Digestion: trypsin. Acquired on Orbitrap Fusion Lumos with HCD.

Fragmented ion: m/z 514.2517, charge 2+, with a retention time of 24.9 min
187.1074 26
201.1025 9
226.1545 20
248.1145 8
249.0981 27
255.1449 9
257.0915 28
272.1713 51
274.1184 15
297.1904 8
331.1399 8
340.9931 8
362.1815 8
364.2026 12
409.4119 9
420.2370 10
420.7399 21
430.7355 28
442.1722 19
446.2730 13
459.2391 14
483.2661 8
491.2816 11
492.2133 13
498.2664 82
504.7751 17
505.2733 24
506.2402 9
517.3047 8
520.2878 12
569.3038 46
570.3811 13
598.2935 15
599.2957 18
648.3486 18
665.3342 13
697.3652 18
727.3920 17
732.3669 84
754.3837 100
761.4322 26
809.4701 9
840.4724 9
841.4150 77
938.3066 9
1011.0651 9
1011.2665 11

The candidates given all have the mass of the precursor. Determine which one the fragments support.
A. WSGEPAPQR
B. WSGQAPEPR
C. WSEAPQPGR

WSGQAPEPR, labeled B. The counts of b and y ions that match are 5 for A, 8 for B and 3 for C.

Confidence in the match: 99%
Fragment ions:
y2-NH3: 255.1449
y2: 272.1713
b2: 274.1184
b3: 331.1399
b4-NH3: 442.1722
y4: 498.2664
y5: 569.3038
y6: 697.3652
y7: 754.3837
y8: 841.4150